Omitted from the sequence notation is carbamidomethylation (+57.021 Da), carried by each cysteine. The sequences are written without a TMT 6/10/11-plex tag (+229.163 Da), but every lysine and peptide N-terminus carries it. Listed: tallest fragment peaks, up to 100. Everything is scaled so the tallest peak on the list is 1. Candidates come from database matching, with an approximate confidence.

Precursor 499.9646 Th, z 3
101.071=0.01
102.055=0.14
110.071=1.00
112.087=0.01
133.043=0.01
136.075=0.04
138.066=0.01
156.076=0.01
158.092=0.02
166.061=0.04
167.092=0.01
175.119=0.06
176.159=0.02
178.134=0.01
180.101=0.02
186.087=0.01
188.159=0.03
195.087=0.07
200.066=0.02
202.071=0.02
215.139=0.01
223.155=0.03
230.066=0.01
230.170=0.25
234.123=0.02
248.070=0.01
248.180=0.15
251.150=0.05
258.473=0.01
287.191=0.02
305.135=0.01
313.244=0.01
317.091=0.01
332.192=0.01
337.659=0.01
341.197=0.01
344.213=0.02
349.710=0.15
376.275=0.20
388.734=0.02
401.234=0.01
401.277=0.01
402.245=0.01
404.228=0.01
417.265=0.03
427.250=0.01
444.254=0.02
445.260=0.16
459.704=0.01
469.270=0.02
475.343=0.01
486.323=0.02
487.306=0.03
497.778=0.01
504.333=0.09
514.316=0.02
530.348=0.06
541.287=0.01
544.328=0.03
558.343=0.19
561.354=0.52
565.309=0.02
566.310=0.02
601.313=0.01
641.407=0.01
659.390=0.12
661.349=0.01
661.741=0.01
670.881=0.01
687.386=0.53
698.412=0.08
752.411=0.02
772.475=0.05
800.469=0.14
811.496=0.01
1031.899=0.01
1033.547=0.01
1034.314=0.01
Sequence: GGTLELHGQK
Confidence: 0.99
Modifications: only the fixed ones; Formula: C60[13C]8H114N16[15N]2O19; Theoretical neutral mass: 1496.8717 Da; Error: +0.2 ppm; Explained intensity: 83%; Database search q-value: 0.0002; Species: Mus musculus; Measured neutral mass: 1496.872 Da; Residues the ladder does not order: none
Annotated peaks: 376.275: y1 | 504.333: y2 | 561.354: y3 | 698.412: y4 | 349.710: y4++ | 811.496: y5 | 287.191: b1 | 344.213: b2 | 445.260: b3 | 558.343: b4 | 687.386: b5 | 800.469: b6 | 469.270: b7++ | 497.778: b8++ | 486.323: y2-H2O | 487.306: y2-NH3 | 544.328: y3-NH3 | 341.197: y4-NH3++ | 427.250: b3-H2O | 417.265: a3 | 530.348: a4 | 659.390: a5 | 772.475: a6 | 158.092: int. GQ-CO | 167.092: int. HG-CO | 186.087: int. GQ | 195.087: int. HG | 215.139: int. TL | 223.155: int. LH-CO | 251.150: int. LH | 101.071: Q immonium | 102.055: E immonium | 110.071: H immonium | 230.170: tag ion

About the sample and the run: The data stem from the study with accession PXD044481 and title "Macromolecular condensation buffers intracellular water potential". Sample origin: Mus musculus. Conditions of this sample: material: primary lung fibroblasts; tmt channels: control, hypoosmotic, hyperosmotic, low temperature, high temperature (duplicates) mixed in one run. The enzyme used for digestion was trypsin. Acquired on Q Exactive with HCD.